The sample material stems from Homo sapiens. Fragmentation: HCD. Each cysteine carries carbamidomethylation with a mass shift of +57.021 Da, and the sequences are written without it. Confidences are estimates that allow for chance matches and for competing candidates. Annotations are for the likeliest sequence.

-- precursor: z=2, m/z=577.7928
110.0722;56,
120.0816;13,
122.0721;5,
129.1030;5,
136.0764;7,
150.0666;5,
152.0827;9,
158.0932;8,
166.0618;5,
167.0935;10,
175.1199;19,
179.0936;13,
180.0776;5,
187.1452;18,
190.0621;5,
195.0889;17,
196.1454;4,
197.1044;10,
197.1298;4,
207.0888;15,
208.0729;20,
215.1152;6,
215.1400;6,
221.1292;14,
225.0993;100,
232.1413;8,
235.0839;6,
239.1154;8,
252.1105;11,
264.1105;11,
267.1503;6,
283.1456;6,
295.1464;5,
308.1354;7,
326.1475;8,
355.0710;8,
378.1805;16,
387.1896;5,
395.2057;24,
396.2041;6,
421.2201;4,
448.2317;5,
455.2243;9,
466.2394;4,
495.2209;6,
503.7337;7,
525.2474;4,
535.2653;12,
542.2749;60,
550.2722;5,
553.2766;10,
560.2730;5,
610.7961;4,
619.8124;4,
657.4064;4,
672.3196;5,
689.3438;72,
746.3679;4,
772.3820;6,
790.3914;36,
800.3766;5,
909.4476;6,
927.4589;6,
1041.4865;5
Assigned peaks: imm. H (110.07), imm. F (120.08), imm. Y (136.08), y1-NH3 (158.09), y1 (175.12), y2-NH3 (215.12), y2 (232.14), internal HT (239.12), internal NH (252.11), internal FF-CO (267.15), internal FF (295.15), y3-NH3 (378.18), y6-NH3++ (387.19), y3 (395.21), b4-H2O (448.23), y7-H2O++ (455.22), b4 (466.24), y4-NH3 (525.25), y4 (542.27), y5-NH3 (672.32), y5 (689.34), y6-H2O (772.38), y6 (790.39), y7-H2O (909.45), y7 (927.46), y8 (1041.49)
Suggested sequence: LNHTFFYGR
Probability: 99%
Modified residues: none; Formula: C55H75N15O13; Share of listed intensity explained: 51%; Bond coverage: 8 of 8; From protein: Zinc finger FYVE domain-containing protein 1 (ZFYVE1, Q9HBF4); Order taken from the database: none